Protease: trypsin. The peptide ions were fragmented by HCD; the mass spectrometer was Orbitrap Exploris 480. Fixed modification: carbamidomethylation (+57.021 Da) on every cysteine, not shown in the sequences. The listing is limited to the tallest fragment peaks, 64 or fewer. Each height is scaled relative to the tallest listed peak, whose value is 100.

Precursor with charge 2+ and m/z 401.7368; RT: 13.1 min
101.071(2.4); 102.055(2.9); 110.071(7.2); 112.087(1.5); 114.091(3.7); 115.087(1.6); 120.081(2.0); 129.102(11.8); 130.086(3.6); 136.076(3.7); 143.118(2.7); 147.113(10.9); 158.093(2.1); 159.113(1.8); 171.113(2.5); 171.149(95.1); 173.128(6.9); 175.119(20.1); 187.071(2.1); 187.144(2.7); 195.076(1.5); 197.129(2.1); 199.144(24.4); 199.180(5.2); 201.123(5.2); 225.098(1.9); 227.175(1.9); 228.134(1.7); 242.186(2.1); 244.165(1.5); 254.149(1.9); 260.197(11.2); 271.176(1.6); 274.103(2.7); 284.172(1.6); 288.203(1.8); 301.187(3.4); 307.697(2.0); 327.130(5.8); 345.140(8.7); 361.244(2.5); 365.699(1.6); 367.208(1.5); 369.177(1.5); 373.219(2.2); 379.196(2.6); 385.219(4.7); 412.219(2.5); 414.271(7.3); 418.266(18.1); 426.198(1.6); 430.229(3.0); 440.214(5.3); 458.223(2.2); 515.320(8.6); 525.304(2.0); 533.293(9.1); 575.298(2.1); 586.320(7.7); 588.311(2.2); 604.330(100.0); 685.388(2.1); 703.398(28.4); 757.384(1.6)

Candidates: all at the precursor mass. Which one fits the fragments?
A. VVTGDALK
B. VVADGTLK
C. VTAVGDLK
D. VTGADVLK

The answer is B. Matched fragment ions of the b and y series: 5 for A, 8 for B, 4 for C and 4 for D.

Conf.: very high
Labelled peaks: y(1)-H2O = 129.102, y(1)-NH3 = 130.086, internal VA-CO = 143.118, y(1) = 147.113, internal VA = 171.113, a(2) = 171.149, internal AD = 187.071, b(2) = 199.144, y(4)-NH3²⁺ = 201.123, a(3) = 242.186, y(2) = 260.197, internal DGT = 274.103, internal ADGT = 345.140, y(3) = 361.244, y(4) = 418.266, y(5) = 533.293, y(6)-H2O = 586.320, y(6) = 604.330, y(7)-H2O = 685.388, y(7) = 703.398